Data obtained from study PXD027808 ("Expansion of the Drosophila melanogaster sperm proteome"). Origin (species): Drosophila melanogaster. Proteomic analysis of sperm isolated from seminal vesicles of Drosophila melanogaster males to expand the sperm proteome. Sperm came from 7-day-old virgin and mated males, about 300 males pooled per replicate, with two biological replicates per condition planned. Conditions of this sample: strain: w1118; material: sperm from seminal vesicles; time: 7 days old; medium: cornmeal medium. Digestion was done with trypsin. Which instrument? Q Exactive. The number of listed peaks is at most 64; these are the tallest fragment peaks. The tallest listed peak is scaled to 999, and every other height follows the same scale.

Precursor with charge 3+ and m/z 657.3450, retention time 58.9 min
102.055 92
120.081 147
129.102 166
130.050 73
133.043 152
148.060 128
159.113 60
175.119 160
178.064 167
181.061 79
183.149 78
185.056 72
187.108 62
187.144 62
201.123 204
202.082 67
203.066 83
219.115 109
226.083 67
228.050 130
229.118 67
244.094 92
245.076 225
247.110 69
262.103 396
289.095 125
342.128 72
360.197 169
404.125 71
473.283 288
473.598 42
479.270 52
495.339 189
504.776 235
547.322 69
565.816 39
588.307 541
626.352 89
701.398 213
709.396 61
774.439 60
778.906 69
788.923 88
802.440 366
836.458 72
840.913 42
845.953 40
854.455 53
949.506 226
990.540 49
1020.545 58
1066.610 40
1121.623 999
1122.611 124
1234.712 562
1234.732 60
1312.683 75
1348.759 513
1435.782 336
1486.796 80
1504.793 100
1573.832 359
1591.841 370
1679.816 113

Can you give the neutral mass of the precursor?
Using (m/z − 1.00728) × 3, the mass is 1969.013 Da.

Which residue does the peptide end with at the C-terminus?
Glutamate, symbol E.

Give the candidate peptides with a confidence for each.
  RKPIPEDTALLNSSSVNE [99%]

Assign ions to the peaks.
[(102.055, "E immonium"), (130.050, "y1-H2O"), (148.060, "y1"), (159.113, "SV-CO internal"), (187.108, "SV internal"), (202.082, "NS internal"), (244.094, "y2-H2O"), (245.076, "y2-NH3"), (262.103, "y2"), (342.128, "PED internal"), (495.339, "b4"), (504.776, "b9++"), (709.396, "b13-H2O++"), (836.458, "b7"), (845.953, "b16-H2O++"), (990.540, "b9-H2O"), (1121.623, "b10"), (1234.712, "b11"), (1348.759, "b12"), (1435.782, "b13"), (1591.841, "b15-H2O")]

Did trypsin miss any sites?
Cleavage did not occur after R1; the total is 1.

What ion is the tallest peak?
m/z: 1121.623 | Ion: b10 | Description: the first 10 residues (RKPIPEDTAL), charge 1+

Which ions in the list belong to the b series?
b4, b7, b9, b10, b11, b12 and b13.

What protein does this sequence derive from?
LD36721p (Dmel\CG1275, Q9I7U1), residues 323 to 340.